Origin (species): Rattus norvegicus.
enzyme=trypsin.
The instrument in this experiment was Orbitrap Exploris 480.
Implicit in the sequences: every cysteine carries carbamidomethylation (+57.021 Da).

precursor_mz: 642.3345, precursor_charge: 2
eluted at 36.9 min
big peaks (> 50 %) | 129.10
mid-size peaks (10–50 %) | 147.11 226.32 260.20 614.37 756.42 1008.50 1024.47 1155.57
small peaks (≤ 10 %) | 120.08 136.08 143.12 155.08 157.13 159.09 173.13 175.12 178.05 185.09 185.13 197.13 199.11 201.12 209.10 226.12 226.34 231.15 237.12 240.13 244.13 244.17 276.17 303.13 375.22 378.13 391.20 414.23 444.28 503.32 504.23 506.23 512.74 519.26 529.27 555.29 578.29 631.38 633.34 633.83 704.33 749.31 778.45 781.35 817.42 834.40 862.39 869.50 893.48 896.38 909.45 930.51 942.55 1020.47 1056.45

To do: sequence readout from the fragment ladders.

From precursor m/z 642.3345 and charge 2+, the neutral mass comes to 1282.654 Da.

y fragments, read from the C-terminus, starting with one water and one proton (19.018):
y1 147.11: +128.09 = K
y2 260.20: +113.09 = L/I
y3 375.22: +115.02 = D
y4 503.32: +128.10 = K
y5 631.38: +128.06 = Q
y6 778.45: +147.07 = F
y7 893.48: +115.03 = D
y8 1008.50: +115.02 = D
y9 1155.57: +147.07 = F
End of the y ladder to MH+: 128.09 = K

Take a proton (1.007) as the start and read the b series from the N-terminus:
b2 276.17: +275.16 = perhaps F + K (order unknown)
b3 391.20: +115.03 = D
b4 506.23: +115.03 = D
b6 781.35: +275.12 = perhaps F + Q, or K + M(+15.99) (order unknown)
b7 909.45: +128.10 = K
b8 1024.47: +115.02 = D
What is left from the last b ion to MH+ less water: 241.18 = perhaps K + L/I (order unknown)

Spectrum assigned to KFDDFQKDLK (calc. 1282.656 Da). The ladders do not distinguish L from I.

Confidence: 0.99
Annotated peaks:
- 120.08: imm(F)
- 129.10: y1-H2O+
- 147.11: y1+
- 260.20: y2+
- 276.17: b2+
- 375.22: y3+
- 378.13: FDD internal
- 391.20: b3+
- 503.32: y4+
- 504.23: b8-NH3++
- 506.23: b4+
- 512.74: b8++
- 519.26: DFQK internal
- 578.29: y9++
- 631.38: y5+
- 633.34: p-H2O++
- 633.83: p-NH3++
- 778.45: y6+
- 781.35: b6+
- 893.48: y7+
- 909.45: b7+
- 1008.50: y8+
- 1024.47: b8+
- 1155.57: y9+